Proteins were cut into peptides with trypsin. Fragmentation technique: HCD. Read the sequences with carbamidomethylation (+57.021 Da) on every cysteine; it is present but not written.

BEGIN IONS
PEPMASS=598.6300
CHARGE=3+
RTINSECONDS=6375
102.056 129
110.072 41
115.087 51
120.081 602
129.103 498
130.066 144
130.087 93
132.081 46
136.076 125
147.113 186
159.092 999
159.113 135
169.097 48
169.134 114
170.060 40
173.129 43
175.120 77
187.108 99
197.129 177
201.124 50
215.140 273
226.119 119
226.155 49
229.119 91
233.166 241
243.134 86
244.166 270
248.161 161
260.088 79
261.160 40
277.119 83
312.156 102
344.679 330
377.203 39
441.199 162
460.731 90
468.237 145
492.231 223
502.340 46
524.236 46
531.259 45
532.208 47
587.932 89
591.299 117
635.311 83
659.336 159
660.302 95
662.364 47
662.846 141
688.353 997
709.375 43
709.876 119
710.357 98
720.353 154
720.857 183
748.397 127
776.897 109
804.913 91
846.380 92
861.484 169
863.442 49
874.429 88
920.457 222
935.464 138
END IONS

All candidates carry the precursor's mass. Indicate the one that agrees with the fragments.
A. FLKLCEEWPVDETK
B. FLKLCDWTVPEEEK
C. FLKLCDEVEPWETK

A, peptide FLKLCEEWPVDETK. Matched b and y fragment ions: 13 for A, 4 for B and 6 for C.

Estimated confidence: 99%
Assignments: 102.056 is immonium E; 120.081 is immonium F; 129.103 is y1-H2O; 130.087 is y1-NH3; 147.113 is y1; 159.092 is immonium W; 169.134 is internal PV-CO; 197.129 is internal PV; 233.166 is a2; 248.161 is y2; 261.160 is b2; 312.156 is internal PVD; 344.679 is y6^2; 377.203 is y3; 441.199 is internal PVDE; 460.731 is b7^2; 492.231 is y4; 502.340 is b4; 531.259 is internal KLCE; 532.208 is internal LCEE; 591.299 is y5; 662.364 is b5; 688.353 is y6; 874.429 is y7; 920.457 is b7